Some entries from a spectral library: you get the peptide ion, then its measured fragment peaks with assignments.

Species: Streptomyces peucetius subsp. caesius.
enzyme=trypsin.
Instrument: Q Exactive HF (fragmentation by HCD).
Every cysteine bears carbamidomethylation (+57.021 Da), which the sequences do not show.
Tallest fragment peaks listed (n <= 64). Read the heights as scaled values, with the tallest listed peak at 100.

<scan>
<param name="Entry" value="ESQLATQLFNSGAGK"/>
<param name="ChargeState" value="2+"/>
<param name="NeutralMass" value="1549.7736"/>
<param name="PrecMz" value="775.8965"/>
<data>
  <p mz="110.072" intensity="16"/>
  <p mz="120.081" intensity="15" label="immonium F"/>
  <p mz="129.066" intensity="14" label="GA internal"/>
  <p mz="129.102" intensity="24" label="y1-H2O"/>
  <p mz="136.076" intensity="12"/>
  <p mz="147.114" intensity="12" label="y1"/>
  <p mz="157.135" intensity="12" label="LA-CO internal"/>
  <p mz="158.092" intensity="16"/>
  <p mz="171.077" intensity="8"/>
  <p mz="171.114" intensity="9"/>
  <p mz="173.129" intensity="8"/>
  <p mz="175.119" intensity="35"/>
  <p mz="181.062" intensity="12"/>
  <p mz="185.130" intensity="12" label="LA internal"/>
  <p mz="186.126" intensity="8" label="y2-H2O"/>
  <p mz="197.129" intensity="13"/>
  <p mz="198.089" intensity="9" label="SQ-H2O internal"/>
  <p mz="199.071" intensity="14" label="b2-H2O"/>
  <p mz="201.089" intensity="10"/>
  <p mz="203.067" intensity="9"/>
  <p mz="204.135" intensity="24" label="y2"/>
  <p mz="214.157" intensity="8" label="QL-CO internal"/>
  <p mz="216.098" intensity="23" label="SQ internal"/>
  <p mz="225.555" intensity="8"/>
  <p mz="242.151" intensity="13" label="QL internal"/>
  <p mz="244.168" intensity="13"/>
  <p mz="275.174" intensity="9" label="y3"/>
  <p mz="309.120" intensity="61"/>
  <p mz="327.130" intensity="100" label="b3-H2O"/>
  <p mz="332.193" intensity="21" label="y4"/>
  <p mz="345.141" intensity="31" label="b3"/>
  <p mz="390.213" intensity="7"/>
  <p mz="412.221" intensity="14"/>
  <p mz="414.236" intensity="7" label="QLAT internal"/>
  <p mz="419.227" intensity="33" label="y5"/>
  <p mz="440.213" intensity="23" label="b4-H2O"/>
  <p mz="447.231" intensity="25"/>
  <p mz="458.229" intensity="10" label="b4"/>
  <p mz="460.186" intensity="7"/>
  <p mz="488.249" intensity="43"/>
  <p mz="511.257" intensity="12" label="b5-H2O"/>
  <p mz="516.247" intensity="8" label="y6-NH3"/>
  <p mz="533.268" intensity="38" label="y6"/>
  <p mz="610.294" intensity="44"/>
  <p mz="627.331" intensity="10"/>
  <p mz="680.338" intensity="49" label="y7"/>
  <p mz="709.364" intensity="44"/>
  <p mz="793.419" intensity="40" label="y8"/>
  <p mz="797.439" intensity="7"/>
  <p mz="808.432" intensity="16"/>
  <p mz="874.446" intensity="7"/>
  <p mz="879.480" intensity="7"/>
  <p mz="904.458" intensity="21" label="y9-NH3"/>
  <p mz="912.455" intensity="7"/>
  <p mz="919.377" intensity="12"/>
  <p mz="921.492" intensity="18" label="y9"/>
  <p mz="1005.520" intensity="7"/>
  <p mz="1008.523" intensity="7"/>
  <p mz="1022.526" intensity="54" label="y10"/>
  <p mz="1075.572" intensity="11"/>
  <p mz="1076.557" intensity="13"/>
  <p mz="1093.563" intensity="53" label="y11"/>
  <p mz="1206.643" intensity="22" label="y12"/>
  <p mz="1207.663" intensity="9"/>
</data>
</scan>
Estimated confidence: 0.99

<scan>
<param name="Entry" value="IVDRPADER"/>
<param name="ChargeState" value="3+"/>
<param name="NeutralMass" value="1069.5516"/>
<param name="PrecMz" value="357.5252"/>
<data>
  <p mz="76.873" intensity="14"/>
  <p mz="84.081" intensity="33"/>
  <p mz="86.097" intensity="100" label="immonium L/I"/>
  <p mz="91.058" intensity="59"/>
  <p mz="100.381" intensity="16"/>
  <p mz="129.103" intensity="19"/>
  <p mz="155.544" intensity="16"/>
  <p mz="175.119" intensity="43" label="y1"/>
  <p mz="176.219" intensity="15"/>
  <p mz="209.680" intensity="17"/>
  <p mz="270.975" intensity="19"/>
  <p mz="286.011" intensity="18"/>
  <p mz="287.007" intensity="98"/>
  <p mz="301.524" intensity="32"/>
  <p mz="304.162" intensity="77" label="y2"/>
  <p mz="429.707" intensity="23" label="y7 2+"/>
  <p mz="479.242" intensity="21" label="y8 2+"/>
  <p mz="654.312" intensity="25"/>
</data>
</scan>
Estimated confidence: 0.99